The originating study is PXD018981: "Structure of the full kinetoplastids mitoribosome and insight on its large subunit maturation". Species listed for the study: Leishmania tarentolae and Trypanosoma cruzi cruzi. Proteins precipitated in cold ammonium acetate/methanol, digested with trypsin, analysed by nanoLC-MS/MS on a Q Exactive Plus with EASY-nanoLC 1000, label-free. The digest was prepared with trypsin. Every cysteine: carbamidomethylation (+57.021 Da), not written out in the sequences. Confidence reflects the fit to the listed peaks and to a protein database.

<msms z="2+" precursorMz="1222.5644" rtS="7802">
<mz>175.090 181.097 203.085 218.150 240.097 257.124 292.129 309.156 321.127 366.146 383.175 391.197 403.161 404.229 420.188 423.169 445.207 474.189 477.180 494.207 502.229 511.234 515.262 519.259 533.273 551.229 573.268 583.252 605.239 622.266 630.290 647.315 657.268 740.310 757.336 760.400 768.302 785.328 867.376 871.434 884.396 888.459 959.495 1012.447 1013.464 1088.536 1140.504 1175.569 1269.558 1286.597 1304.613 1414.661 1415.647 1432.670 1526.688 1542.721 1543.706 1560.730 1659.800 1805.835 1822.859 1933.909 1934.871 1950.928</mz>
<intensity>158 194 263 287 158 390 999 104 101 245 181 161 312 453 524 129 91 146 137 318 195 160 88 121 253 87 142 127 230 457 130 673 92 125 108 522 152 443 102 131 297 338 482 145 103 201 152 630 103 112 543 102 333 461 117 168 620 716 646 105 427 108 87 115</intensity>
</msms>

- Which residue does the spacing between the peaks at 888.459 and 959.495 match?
  The gap comes to 71.036. The residue that fits is alanine (A), residue mass 71.037.

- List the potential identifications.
  AMYQQYVQQESEAQLNEWAK
Match confidence: confident, 99%

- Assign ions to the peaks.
  * 175.090 = a2
* 203.085 = b2
* 218.150 = y2
* 257.124 = int. QQ
* 292.129 = int. YQ
* 366.146 = b3
* 391.197 = int. QYV
* 404.229 = y3
* 420.188 = int. YQQ
* 423.169 = int. MYQ
* 477.180 = b4-NH3
* 494.207 = b4
* 515.262 = y4-H2O
* 519.259 = int. QQYV
* 533.273 = y4
* 551.229 = int. MYQQ
* 583.252 = int. YQQY
* 605.239 = b5-NH3
* 622.266 = b5
* 630.290 = y5-NH3
* 647.315 = y5
* 757.336 = a6
* 760.400 = y6
* 768.302 = b6-NH3
* 785.328 = b6
* 867.376 = b7-NH3
* 871.434 = y7-NH3
* 884.396 = b7
* 888.459 = y7
* 959.495 = y8
* 1012.447 = b8
* 1088.536 = y9
* 1140.504 = b9
* 1175.569 = y10
* 1269.558 = b10
* 1286.597 = y11-H2O
* 1304.613 = y11
* 1414.661 = y12-H2O
* 1415.647 = y12-NH3
* 1432.670 = y12
* 1542.721 = y13-H2O
* 1543.706 = y13-NH3
* 1560.730 = y13
* 1659.800 = y14
* 1805.835 = y15-NH3
* 1822.859 = y15
* 1933.909 = y16-NH3
* 1950.928 = y16

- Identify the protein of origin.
  Uncharacterized protein (LtaPh_2719700, A0A640KKQ5, Leishmania tarentolae), residues 745 to 764.

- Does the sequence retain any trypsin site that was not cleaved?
  It has none.

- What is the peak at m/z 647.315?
  The peak at m/z 647.315 is the ion y5, which here means the last 5 residues (NEWAK), charge 1+.